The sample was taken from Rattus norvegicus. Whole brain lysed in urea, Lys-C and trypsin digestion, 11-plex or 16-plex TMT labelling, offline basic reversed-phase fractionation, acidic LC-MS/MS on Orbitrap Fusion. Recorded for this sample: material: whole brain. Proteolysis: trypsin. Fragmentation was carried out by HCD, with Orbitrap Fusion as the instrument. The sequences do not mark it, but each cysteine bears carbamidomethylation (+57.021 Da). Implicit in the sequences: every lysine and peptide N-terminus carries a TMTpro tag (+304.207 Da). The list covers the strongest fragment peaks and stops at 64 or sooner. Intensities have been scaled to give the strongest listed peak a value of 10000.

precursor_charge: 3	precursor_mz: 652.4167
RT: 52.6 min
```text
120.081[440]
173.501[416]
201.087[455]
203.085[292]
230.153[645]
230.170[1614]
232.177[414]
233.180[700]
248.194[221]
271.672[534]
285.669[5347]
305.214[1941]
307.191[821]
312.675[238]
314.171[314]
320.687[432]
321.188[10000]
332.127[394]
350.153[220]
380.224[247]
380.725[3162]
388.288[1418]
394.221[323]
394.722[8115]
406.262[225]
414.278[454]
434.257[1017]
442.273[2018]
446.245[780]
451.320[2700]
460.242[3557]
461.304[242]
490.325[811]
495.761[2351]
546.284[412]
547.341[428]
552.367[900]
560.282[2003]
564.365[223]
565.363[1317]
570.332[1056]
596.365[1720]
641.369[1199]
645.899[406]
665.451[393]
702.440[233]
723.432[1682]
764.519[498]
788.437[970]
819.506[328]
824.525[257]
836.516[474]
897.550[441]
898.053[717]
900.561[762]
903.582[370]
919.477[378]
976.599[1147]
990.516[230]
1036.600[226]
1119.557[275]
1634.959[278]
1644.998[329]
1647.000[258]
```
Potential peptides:
1. ELKPDVITK, strong
Modifications: only the fixed ones; Chemical formula: C71[13C]21H158N14[15N]6O24; Theoretical neutral mass: 1954.2284 Da; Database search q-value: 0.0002
What each peak is: y(1) = 451.320 | intact tag = 305.214 | b(5)++ = 596.365 | y(6) = 976.599 | b(1) = 434.257 | y(2) = 552.367 | b(3)++ = 490.325 | y(4) = 764.519 | b(2) = 547.341 | b(6)++ = 645.899 | y(3) = 665.451 | b(7)++ = 702.440 | a(1) = 406.262
Apparently also in the isolation window: HQAFMAELASNK, 3+, precursor 652.36. Ions: y(2) = 565.363 | b(2) = 570.332 | b(3) = 641.369 | y(4) = 723.432 | b(4) = 788.437 | y(5) = 836.516 | b(5) = 919.477 | b(6) = 990.516 | y(7) = 1036.600 | b(7) = 1119.557